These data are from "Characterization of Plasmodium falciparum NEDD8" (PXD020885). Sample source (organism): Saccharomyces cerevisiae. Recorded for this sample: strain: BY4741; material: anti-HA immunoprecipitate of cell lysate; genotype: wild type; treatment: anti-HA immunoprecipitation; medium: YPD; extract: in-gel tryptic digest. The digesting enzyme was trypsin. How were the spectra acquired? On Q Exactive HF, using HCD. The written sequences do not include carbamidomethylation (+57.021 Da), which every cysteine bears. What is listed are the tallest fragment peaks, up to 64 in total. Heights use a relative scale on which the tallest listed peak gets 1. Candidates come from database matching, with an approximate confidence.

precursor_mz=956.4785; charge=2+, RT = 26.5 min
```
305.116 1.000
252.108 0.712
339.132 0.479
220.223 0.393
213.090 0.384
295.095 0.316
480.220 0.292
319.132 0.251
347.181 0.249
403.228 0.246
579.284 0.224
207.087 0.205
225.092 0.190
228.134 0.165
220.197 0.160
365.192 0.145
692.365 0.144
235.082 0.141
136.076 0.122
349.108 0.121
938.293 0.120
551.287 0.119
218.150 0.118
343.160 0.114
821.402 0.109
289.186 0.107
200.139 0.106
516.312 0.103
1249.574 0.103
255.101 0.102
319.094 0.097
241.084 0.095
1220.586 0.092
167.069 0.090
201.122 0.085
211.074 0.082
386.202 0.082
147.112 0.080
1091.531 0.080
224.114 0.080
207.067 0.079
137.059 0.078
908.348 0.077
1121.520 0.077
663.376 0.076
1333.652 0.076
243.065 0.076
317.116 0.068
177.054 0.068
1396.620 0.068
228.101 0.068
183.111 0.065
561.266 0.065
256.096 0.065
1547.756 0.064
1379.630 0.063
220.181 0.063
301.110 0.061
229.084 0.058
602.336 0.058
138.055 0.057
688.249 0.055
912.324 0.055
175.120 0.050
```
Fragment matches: b_2 at 252.108, b_4 at 480.220, b_3-H2O at 347.181, y_4 at 403.228, b_5 at 579.284, b_3 at 365.192, b_6 at 692.365, b_2-NH3 at 235.082, a_5 at 551.287, y_2 at 218.150, internal NID at 343.160, b_7 at 821.402, y_3 at 289.186, y_2-H2O at 200.139, y_5 at 516.312, b_11 at 1249.574, y_11 at 1220.586, y_2-NH3 at 201.122, y_4-NH3 at 386.202, y_1 at 147.112, y_10 at 1091.531, a_2 at 224.114, b_10 at 1121.520, y_6 at 663.376, y_12 at 1333.652, b_10++ at 561.266, y_14 at 1547.756, b_12-NH3 at 1379.630, internal EGN at 301.110
Assignment: HNIDVLEGNEQFINAAK [99%]
Mods: none
Calculated monoisotopic mass: 1910.9486 Da
Precursor error: -3.2 ppm
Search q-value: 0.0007
From protein: Trypsin (P00761)
Protein positions: 61-77
Organism: Sus scrofa
Measured neutral mass: 1910.942 Da
Termini: one end was not made by the enzyme
Order not fixed by the main ion series: H1-N2, G8-E10